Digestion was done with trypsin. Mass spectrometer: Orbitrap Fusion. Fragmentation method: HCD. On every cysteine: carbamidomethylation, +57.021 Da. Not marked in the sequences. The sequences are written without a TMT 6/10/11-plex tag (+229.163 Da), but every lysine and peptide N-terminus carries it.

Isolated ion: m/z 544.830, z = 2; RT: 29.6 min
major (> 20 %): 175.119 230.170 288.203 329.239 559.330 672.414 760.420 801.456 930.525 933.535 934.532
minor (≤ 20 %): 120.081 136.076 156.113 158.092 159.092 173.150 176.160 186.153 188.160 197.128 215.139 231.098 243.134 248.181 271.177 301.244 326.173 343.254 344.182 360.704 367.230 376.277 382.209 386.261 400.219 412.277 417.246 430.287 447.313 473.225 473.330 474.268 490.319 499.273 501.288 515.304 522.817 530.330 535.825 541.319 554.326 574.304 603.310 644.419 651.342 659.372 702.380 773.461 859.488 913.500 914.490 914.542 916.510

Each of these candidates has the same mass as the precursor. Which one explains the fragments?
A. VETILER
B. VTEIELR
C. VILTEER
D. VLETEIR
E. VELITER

Answer: B
Number of matched b and y ions: 8 for A, 12 for B, 4 for C, 8 for D and 4 for E.

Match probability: 0.99
Annotation:
ion	m/z
y2	288.203
b3	559.330
b5	801.456
y1	175.119
whole tag	230.170
b4	672.414
y6	760.420
b1	329.239
y4	530.330
y1-NH3	158.092
a1	301.244
a5	773.461
y2-NH3	271.177
b2	430.287
a4	644.419
int TE	231.098
int EI	243.134
int TEI	344.182
int TEIE	473.225
parent-H2O++	535.825
int EI-CO	215.139
y5	659.372
b3-H2O	541.319
b6	914.542
y3-NH3	400.219
y3	417.246
int TEI-H2O	326.173
b2-H2O	412.277